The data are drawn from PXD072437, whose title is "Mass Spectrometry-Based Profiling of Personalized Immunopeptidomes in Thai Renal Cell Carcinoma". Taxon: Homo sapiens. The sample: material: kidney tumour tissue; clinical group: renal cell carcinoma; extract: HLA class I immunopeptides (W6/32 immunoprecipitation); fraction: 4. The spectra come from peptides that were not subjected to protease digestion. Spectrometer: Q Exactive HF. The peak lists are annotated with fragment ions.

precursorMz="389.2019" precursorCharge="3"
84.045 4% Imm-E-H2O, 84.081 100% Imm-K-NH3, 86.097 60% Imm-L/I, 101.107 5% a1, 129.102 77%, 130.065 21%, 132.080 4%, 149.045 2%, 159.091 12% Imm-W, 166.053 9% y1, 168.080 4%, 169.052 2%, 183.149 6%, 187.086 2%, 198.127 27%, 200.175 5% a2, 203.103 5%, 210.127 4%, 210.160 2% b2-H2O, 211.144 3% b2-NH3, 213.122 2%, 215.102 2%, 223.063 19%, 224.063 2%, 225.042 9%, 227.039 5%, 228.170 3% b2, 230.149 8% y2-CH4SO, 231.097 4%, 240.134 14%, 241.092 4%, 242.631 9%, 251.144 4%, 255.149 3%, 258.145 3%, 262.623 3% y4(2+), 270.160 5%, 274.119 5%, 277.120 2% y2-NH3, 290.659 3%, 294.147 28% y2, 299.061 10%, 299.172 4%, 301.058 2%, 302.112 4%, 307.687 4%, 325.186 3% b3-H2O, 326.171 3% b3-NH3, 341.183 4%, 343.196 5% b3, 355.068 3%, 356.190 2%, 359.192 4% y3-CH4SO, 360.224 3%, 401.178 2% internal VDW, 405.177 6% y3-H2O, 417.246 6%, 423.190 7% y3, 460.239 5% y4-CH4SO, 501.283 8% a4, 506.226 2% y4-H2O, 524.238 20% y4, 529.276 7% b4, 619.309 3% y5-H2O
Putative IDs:
1. KVDWLTEKM[Oxidation] (very high, 99%)
Mods: oxidation on M9; Calculated monoisotopic mass: 1164.5849 Da; Mass error: -0.9 ppm; Backbone bonds with an ion: 7 of 8; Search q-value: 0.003